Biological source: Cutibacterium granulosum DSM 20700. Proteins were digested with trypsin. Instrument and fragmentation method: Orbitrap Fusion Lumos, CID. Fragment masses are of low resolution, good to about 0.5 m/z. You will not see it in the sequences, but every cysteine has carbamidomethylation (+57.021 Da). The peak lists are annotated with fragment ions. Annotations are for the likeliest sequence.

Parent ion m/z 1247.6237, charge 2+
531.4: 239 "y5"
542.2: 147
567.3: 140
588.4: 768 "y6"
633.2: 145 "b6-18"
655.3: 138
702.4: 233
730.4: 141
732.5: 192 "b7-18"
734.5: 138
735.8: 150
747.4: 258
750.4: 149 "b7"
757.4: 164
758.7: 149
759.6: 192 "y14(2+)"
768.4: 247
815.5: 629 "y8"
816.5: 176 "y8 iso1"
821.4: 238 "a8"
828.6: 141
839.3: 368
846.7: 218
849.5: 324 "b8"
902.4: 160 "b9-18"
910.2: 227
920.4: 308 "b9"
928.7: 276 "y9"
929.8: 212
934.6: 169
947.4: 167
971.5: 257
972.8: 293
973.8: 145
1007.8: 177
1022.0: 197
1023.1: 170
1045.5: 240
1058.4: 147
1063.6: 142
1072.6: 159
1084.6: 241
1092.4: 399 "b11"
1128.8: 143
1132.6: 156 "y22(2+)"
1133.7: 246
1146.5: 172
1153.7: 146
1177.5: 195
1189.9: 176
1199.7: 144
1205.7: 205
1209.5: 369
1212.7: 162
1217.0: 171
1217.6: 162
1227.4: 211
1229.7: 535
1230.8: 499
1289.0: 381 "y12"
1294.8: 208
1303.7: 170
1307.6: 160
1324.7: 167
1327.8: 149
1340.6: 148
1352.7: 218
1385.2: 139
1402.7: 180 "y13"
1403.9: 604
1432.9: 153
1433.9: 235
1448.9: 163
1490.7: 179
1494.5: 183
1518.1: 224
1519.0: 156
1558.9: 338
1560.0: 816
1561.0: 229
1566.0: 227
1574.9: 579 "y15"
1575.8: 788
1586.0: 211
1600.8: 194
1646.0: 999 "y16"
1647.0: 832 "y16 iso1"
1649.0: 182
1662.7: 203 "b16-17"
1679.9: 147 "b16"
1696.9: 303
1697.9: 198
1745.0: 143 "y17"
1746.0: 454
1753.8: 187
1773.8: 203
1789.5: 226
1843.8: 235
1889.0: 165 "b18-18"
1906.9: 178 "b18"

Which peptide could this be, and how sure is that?
1) ETGAEYVVAGDNSCLLNIGGVLSR	confident

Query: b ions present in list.
b7, b8, b9, b11, b16 and b18.

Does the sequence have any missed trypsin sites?
No site was missed.

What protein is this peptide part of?
Fe-S osidoreductase (L860_08670, A0A9X5LSH9), residues 217 to 240 (other genes whose proteins hold it: 2).

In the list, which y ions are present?
y5, y6, y8, y9, y12, y13, y14, y15, y16, y17 and y22.